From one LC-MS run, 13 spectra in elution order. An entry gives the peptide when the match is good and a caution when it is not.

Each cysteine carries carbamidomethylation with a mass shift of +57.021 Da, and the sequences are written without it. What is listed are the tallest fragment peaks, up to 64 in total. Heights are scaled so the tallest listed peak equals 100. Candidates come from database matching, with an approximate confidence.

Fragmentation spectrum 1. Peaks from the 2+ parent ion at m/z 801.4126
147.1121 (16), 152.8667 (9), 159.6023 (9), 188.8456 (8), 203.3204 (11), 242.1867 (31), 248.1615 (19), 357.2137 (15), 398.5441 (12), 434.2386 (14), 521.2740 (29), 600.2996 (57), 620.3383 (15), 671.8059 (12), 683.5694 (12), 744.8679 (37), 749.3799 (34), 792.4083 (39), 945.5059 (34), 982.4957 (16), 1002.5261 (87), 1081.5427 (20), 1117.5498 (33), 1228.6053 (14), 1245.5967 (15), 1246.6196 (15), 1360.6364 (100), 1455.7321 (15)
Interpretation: LKDQDGPVEVSWTK
Assignment confidence: confident, 99%
Next best: nothing close
Matched intensity: 90%; Species: Ferrimicrobium acidiphilum
Ion assignments: y1 at 147.1121 | b2 at 242.1867 | y2 at 248.1615 | b3 at 357.2137 | y3 at 434.2386 | y4 at 521.2740 | b5 at 600.2996 | y5 at 620.3383 | y12-18^2+ at 671.8059 | y13^2+ at 744.8679 | y6 at 749.3799 | parent-18^2+ at 792.4083 | y8 at 945.5059 | b9 at 982.4957 | y9 at 1002.5261 | b10 at 1081.5427 | y10 at 1117.5498 | y11-17 at 1228.6053 | y11 at 1245.5967 | y12 at 1360.6364 | b13 at 1455.7321

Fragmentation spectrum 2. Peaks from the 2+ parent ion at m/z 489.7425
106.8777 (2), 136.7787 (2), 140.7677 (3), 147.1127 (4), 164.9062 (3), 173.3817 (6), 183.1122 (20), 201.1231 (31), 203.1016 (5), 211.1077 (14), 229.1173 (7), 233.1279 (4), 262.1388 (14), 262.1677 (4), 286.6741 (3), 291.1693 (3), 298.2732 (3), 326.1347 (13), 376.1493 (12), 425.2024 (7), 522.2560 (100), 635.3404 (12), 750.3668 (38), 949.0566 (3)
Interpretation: EVDLPYDK
Assignment confidence: confident, 99%
Next best: nothing close
Matched intensity: 80%; Species: Ferrimicrobium acidiphilum
Ion assignments: y1 at 147.1127 | a2 at 201.1231 | b2-18 at 211.1077 | b2 at 229.1173 | y2 at 262.1388 | b3-18 at 326.1347 | PYD internal at 376.1493 | y3 at 425.2024 | y4 at 522.2560 | y5 at 635.3404 | y6 at 750.3668

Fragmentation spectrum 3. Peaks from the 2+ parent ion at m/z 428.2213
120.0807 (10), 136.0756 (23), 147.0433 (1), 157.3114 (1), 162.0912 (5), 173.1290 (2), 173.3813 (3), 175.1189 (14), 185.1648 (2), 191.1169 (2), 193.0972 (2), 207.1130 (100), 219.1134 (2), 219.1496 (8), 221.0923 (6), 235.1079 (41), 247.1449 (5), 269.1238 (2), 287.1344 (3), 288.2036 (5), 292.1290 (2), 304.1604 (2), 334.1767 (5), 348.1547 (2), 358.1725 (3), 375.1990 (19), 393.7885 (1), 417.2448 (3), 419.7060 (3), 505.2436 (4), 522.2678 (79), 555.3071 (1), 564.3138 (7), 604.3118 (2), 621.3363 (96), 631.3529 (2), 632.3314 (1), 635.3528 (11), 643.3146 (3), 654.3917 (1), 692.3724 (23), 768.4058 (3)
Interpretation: SFVFAER
Assignment confidence: confident, 99%
Next best: nothing close
Matched intensity: 79%; Species: Ferrimicrobium acidiphilum
Ion assignments: imm F at 120.0807 | y1 at 175.1189 | FA-28 internal at 191.1169 | a2 at 207.1130 | FA internal at 219.1134 | FV-28 internal at 219.1496 | b2 at 235.1079 | FV internal at 247.1449 | y2-17 at 287.1344 | y2 at 304.1604 | b3 at 334.1767 | FAE internal at 348.1547 | y3-17 at 358.1725 | y3 at 375.1990 | parent-17^2+ at 419.7060 | y4-17 at 505.2436 | y4 at 522.2678 | y5-17 at 604.3118 | y5 at 621.3363 | y6 at 768.4058

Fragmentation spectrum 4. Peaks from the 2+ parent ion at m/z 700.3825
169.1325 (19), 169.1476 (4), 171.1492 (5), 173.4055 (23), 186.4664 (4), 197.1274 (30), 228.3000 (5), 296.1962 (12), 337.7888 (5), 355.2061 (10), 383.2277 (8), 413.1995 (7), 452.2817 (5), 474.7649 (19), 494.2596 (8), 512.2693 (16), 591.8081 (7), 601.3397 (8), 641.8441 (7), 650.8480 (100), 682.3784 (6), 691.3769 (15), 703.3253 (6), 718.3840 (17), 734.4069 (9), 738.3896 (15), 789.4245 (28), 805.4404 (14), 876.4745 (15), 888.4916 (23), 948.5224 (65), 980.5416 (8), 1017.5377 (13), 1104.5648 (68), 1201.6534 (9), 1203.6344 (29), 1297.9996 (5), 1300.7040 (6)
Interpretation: VPVSEVASYLHAK
Assignment confidence: confident, 99%
Next best: nothing close
Matched intensity: 65%; Species: Ferrimicrobium acidiphilum
Ion assignments: a2 at 169.1325 | b2 at 197.1274 | b3 at 296.1962 | y3 at 355.2061 | b4 at 383.2277 | PVSE internal at 413.1995 | b5-18 at 494.2596 | b5 at 512.2693 | b11^2+ at 591.8081 | y12-18^2+ at 641.8441 | y12^2+ at 650.8480 | b7 at 682.3784 | parent-18^2+ at 691.3769 | y6 at 718.3840 | y7 at 789.4245 | y8 at 888.4916 | y9 at 1017.5377 | y10 at 1104.5648 | y11 at 1203.6344

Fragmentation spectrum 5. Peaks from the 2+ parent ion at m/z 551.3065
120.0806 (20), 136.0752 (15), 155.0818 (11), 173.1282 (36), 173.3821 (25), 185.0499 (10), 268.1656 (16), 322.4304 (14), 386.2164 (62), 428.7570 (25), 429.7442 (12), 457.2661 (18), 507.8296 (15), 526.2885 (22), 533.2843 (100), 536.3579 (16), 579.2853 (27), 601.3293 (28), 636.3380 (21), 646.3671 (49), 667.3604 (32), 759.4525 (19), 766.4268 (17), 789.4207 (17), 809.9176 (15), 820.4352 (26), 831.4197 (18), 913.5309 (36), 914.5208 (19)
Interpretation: STGPLLFPNR
Assignment confidence: confident, 99%
Next best: nothing close
Matched intensity: 48%; Species: Ferrimicrobium acidiphilum
Ion assignments: imm F at 120.0806 | GP internal at 155.0818 | GPL internal at 268.1656 | y3 at 386.2164 | y7^2+ at 428.7570 | y8^2+ at 457.2661 | y4 at 533.2843 | y5 at 646.3671 | y6 at 759.4525 | y8 at 913.5309

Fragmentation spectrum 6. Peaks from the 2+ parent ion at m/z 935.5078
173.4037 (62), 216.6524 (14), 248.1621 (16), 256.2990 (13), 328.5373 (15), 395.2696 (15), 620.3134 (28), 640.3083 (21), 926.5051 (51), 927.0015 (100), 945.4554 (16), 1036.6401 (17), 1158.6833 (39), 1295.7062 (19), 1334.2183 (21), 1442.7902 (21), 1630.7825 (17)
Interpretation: QAEVFHGAAEVTGIVLTK
Assignment confidence: tentative, 60%
Next best: nothing close
Ion assignments: y2 at 248.1621 | b13-18^2+ at 640.3083 | parent-18^2+ at 926.5051 | parent-17^2+ at 927.0015 | y12 at 1158.6833 | y13 at 1295.7062 | y14 at 1442.7902

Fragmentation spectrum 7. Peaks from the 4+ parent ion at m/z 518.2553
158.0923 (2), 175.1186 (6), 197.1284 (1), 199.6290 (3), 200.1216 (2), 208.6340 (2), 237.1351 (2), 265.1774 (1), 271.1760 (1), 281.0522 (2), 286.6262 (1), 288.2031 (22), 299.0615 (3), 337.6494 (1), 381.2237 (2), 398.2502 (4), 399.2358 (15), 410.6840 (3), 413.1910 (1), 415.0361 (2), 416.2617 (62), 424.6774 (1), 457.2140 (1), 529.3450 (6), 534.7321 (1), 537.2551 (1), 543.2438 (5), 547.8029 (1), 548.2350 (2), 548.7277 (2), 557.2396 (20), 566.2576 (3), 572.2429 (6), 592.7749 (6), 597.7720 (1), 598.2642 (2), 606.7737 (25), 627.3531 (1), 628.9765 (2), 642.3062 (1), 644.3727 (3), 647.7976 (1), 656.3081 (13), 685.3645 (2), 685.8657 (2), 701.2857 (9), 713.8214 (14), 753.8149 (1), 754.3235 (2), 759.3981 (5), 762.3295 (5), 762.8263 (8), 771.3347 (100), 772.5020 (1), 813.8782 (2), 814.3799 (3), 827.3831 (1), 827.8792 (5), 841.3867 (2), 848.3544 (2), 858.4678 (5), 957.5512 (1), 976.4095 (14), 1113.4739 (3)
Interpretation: GQRDDEFQHVVDDIQLR
Assignment confidence: confident, 99%
Next best: nothing close
Matched intensity: 89%; Species: Ferrimicrobium acidiphilum
Ion assignments: a2 at 158.0923 | y1 at 175.1186 | y3-17^2+ at 200.1216 | y3^2+ at 208.6340 | HV internal at 237.1351 | y4^2+ at 265.1774 | y2-17 at 271.1760 | b5^2+ at 286.6262 | y2 at 288.2031 | y3-18 at 398.2502 | y3-17 at 399.2358 | FQH internal at 413.1910 | y3 at 416.2617 | b7^2+ at 424.6774 | b4 at 457.2140 | y4 at 529.3450 | y9^2+ at 547.8029 | b9-18^2+ at 548.2350 | b9-17^2+ at 548.7277 | b9^2+ at 557.2396 | b5 at 572.2429 | b10-18^2+ at 597.7720 | b10-17^2+ at 598.2642 | b10^2+ at 606.7737 | y5-17 at 627.3531 | y15^3+ at 628.9765 | y5 at 644.3727 | b11-17^2+ at 647.7976 | b11^2+ at 656.3081 | y11^2+ at 685.3645 | y11^2+ iso1 at 685.8657 | b6 at 701.2857 | b12^2+ at 713.8214 | y6 at 759.3981 | b13-18^2+ at 762.3295 | b13-17^2+ at 762.8263 | b13^2+ at 771.3347 | b14^2+ at 827.8792 | b7 at 848.3544 | y7 at 858.4678 | b8 at 976.4095 | b9 at 1113.4739

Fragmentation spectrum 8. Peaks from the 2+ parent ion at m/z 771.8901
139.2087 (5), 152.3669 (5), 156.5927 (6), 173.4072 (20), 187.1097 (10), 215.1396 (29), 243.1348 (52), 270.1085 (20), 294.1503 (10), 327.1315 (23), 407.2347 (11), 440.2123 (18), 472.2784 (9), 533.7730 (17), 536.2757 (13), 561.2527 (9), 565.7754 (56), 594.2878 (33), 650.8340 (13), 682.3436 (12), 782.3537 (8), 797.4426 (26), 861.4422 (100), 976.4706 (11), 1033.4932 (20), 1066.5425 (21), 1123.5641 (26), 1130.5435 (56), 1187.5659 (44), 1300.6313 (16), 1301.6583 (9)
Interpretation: LELGPGDPEVELM(ox)K
Assignment confidence: confident, 99%
Next best: nothing close
Matched intensity: 85%; Species: Ferrimicrobium acidiphilum
Ion assignments: a2 at 215.1396 | b2 at 243.1348 | PGD internal at 270.1085 | y2 at 294.1503 | GPGD internal at 327.1315 | y3 at 407.2347 | y4-64 at 472.2784 | y10-64^2+ at 533.7730 | y4 at 536.2757 | y10^2+ at 565.7754 | y11^2+ at 594.2878 | y12^2+ at 650.8340 | b7 at 682.3436 | y7-64 at 797.4426 | y7 at 861.4422 | y8 at 976.4706 | y9 at 1033.4932 | y10-64 at 1066.5425 | y11-64 at 1123.5641 | y10 at 1130.5435 | y11 at 1187.5659

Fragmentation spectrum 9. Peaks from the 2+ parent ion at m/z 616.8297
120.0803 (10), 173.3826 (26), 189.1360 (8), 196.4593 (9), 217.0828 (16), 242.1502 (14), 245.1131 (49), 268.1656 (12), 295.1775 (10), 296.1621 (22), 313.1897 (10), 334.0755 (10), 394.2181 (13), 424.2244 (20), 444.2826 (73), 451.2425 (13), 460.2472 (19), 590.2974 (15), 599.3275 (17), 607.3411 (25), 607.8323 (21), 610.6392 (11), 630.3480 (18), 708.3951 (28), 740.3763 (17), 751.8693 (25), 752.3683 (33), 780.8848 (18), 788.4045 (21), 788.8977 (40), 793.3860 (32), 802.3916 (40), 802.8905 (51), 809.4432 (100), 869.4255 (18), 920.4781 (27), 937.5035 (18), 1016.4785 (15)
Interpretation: (pyro)-QALQTTYPSLK
Assignment confidence: confident, 99%
Next best: nothing close
Matched intensity: 41%; Species: Ferrimicrobium acidiphilum
Ion assignments: a3 at 268.1656 | b3 at 296.1621 | ALQ internal at 313.1897 | b4 at 424.2244 | y4 at 444.2826 | y8-18^2+ at 460.2472 | y5 at 607.3411 | parent-18^2+ at 607.8323 | y6 at 708.3951 | y7 at 809.4432 | y8-17 at 920.4781 | y8 at 937.5035

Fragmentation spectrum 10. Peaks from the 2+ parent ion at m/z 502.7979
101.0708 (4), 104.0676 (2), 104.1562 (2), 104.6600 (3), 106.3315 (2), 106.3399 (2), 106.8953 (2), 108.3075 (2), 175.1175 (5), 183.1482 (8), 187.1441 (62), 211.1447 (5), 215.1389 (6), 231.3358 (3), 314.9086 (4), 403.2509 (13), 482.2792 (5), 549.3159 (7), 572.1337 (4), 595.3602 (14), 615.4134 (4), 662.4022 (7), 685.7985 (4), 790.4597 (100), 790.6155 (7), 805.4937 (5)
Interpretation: TIGALNLFR
Assignment confidence: confident, 99%
Next best: nothing close
Matched intensity: 66%; Species: Ferrimicrobium acidiphilum
Ion assignments: y1 at 175.1175 | a2 at 187.1441 | b2 at 215.1389 | y4 at 549.3159 | y5 at 662.4022 | y7 at 790.4597

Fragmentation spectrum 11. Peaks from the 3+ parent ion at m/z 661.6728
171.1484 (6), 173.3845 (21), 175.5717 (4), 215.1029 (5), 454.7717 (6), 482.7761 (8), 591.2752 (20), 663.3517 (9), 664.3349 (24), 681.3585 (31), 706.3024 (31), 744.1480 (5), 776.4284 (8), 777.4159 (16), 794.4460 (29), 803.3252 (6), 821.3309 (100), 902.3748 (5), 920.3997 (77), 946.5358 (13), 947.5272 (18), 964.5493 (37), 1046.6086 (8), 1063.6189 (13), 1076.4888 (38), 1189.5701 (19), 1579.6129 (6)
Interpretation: QPLDNLILGVVDDSEEAR
Assignment confidence: fairly confident, 90%
Next best: nothing close
Matched intensity: 88%; Species: Ferrimicrobium acidiphilum
Ion assignments: VD internal at 215.1029 | y5 at 591.2752 | b6-18 at 663.3517 | b6-17 at 664.3349 | b6 at 681.3585 | y6 at 706.3024 | b7-18 at 776.4284 | b7-17 at 777.4159 | b7 at 794.4460 | y7-18 at 803.3252 | y7 at 821.3309 | y8 at 920.3997 | b9-18 at 946.5358 | b9-17 at 947.5272 | b9 at 964.5493 | b10 at 1063.6189 | y10 at 1076.4888 | y11 at 1189.5701

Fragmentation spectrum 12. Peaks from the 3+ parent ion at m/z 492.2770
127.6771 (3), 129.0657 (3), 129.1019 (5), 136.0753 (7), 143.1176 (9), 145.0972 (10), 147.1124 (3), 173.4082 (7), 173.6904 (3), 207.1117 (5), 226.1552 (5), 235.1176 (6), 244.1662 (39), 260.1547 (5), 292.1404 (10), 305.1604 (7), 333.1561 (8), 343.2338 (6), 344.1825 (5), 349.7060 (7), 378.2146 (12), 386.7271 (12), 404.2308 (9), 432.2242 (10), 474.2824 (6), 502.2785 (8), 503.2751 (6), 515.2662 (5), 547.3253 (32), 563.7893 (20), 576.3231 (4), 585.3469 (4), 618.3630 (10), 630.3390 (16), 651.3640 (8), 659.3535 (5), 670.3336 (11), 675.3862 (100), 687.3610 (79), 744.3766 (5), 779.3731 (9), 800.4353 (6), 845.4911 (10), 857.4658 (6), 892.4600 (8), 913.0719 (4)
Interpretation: GPHPIQGIGAGFVPK
Assignment confidence: confident, 99%
Next best: nothing close
Matched intensity: 67%; Species: Ferrimicrobium acidiphilum
Ion assignments: GA internal at 129.0657 | y1-18 at 129.1019 | y1 at 147.1124 | y2-18 at 226.1552 | PH internal at 235.1176 | y2 at 244.1662 | b3 at 292.1404 | GAGF internal at 333.1561 | y3 at 343.2338 | b7^2+ at 344.1825 | a5 at 474.2824 | b5 at 502.2785 | y5 at 547.3253 | y6 at 618.3630 | b6 at 630.3390 | b7-17 at 670.3336 | y7 at 675.3862 | b7 at 687.3610 | b8 at 800.4353 | y9 at 845.4911 | b9 at 857.4658

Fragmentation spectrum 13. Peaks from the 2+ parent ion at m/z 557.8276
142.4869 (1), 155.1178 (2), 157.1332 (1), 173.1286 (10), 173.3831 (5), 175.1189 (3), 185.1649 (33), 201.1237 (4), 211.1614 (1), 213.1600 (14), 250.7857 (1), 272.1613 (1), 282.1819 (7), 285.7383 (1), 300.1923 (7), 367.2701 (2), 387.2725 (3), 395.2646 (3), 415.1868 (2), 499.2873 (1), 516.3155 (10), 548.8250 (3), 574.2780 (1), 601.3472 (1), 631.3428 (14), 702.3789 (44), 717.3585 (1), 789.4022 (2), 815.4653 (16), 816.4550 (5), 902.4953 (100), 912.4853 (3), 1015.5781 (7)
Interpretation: VLSIADEVLR
Assignment confidence: confident, 99%
Next best: nothing close
Matched intensity: 91%; Species: Ferrimicrobium acidiphilum
Ion assignments: LS-28 internal at 173.1286 | y1 at 175.1189 | a2 at 185.1649 | LS internal at 201.1237 | b2 at 213.1600 | SIA internal at 272.1613 | b3-18 at 282.1819 | b3 at 300.1923 | y3 at 387.2725 | b4-18 at 395.2646 | y4-17 at 499.2873 | y4 at 516.3155 | parent-18^2+ at 548.8250 | y5 at 631.3428 | y6 at 702.3789 | y7 at 815.4653 | y8 at 902.4953 | y9 at 1015.5781

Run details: The sample was prepared from Ferrimicrobium acidiphilum DSM 19497. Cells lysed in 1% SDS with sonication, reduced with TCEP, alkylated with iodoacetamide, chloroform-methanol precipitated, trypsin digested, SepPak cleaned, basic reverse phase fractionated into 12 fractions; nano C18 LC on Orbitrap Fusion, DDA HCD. Recorded for this sample: strain: DSM 19497; material: cells. Protease for the digest: trypsin. The fragmentation method was HCD, and the measurements were made on Orbitrap Fusion.